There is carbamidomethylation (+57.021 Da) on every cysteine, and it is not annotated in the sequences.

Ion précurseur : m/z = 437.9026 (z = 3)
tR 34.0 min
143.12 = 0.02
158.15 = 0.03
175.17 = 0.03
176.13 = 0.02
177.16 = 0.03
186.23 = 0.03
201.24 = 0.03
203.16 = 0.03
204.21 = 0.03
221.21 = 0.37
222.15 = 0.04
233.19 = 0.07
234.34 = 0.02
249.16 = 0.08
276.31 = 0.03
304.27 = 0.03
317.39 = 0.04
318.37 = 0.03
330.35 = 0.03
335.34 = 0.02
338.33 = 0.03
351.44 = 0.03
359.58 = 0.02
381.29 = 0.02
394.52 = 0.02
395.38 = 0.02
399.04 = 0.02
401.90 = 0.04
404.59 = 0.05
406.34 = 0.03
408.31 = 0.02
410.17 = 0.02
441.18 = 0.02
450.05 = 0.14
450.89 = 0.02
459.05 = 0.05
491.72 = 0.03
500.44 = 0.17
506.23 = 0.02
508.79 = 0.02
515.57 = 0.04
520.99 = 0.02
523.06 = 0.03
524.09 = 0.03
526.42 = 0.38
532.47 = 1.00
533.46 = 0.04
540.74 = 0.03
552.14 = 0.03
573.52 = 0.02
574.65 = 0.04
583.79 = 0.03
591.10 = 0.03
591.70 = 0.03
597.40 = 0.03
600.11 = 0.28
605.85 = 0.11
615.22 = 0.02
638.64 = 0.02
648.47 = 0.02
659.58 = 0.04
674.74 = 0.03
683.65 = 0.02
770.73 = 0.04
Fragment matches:
- y2, 204.21
- y3, 317.39
- y6, 659.58
- y9²⁺, 532.47
- y10²⁺, 605.85
- b2, 249.16
- y8-H2O²⁺, 450.05
- a2, 221.21
Best candidate: TFM[+15.9949]QETLKLGK [99%]
Mods: oxidation on M3
Formula: C58H98N14O18S
Monoisotopic mass: 1310.6904 Da
Error: -3.4 ppm
Intensity explained: 44%
Bond coverage: 5 of 10
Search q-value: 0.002
Protein match: Hyaluronidase (SPAM1, A0A8D0XRK2)
Organism: Sus scrofa
Neutral mass: 1310.686 Da

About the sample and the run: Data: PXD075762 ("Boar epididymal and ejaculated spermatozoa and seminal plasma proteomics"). Origin (species): Sus scrofa domesticus. The sample: strain: Pietrain; material: epididymal spermatozoa; health: mature fertile; fraction: gel band 16; extract: SDS extraction, SDS-PAGE in-gel tryptic digest. The peptides come from proteins digested with trypsin. Spectra from LTQ Orbitrap Velos, fragmentation method CID. Fragment m/z values are accurate only to about 0.5.